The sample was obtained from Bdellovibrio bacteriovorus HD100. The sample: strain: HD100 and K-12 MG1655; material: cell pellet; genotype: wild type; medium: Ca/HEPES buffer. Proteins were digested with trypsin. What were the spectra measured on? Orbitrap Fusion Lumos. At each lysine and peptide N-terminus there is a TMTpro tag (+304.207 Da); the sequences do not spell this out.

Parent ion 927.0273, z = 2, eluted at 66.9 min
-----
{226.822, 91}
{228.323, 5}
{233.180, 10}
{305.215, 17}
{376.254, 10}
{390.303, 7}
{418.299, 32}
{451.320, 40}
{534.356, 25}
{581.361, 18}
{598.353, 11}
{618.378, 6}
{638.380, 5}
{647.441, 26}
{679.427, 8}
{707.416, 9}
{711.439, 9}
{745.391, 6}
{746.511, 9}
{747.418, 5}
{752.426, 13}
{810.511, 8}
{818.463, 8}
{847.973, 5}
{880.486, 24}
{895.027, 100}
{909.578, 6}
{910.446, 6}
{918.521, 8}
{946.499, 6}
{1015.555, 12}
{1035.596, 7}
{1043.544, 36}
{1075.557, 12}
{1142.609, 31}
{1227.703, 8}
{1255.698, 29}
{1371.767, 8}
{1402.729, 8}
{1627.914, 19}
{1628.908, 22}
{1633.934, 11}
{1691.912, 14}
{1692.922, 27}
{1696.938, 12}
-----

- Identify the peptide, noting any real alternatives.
  LYGNQYVIM[+15.9949]K [confident, 99%]

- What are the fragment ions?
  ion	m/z
precursor-CH4SO++	895.027
y1+	451.320
b6+	1043.544
b1+	418.299
b7+	1142.609
b8+	1255.698
y3-CH4SO+	647.441
y2-CH4SO+	534.356
b5+	880.486
b2+	581.361
cleaved tag	305.215
b4+	752.426
a6+	1015.555
y2+	598.353
y3+	711.439
y4-CH4SO+	746.511
a8+	1227.703
b9+	1402.729
precursor-NH3++	918.521
y4+	810.511
a1+	390.303
y5-CH4SO+	909.578
b3+	638.380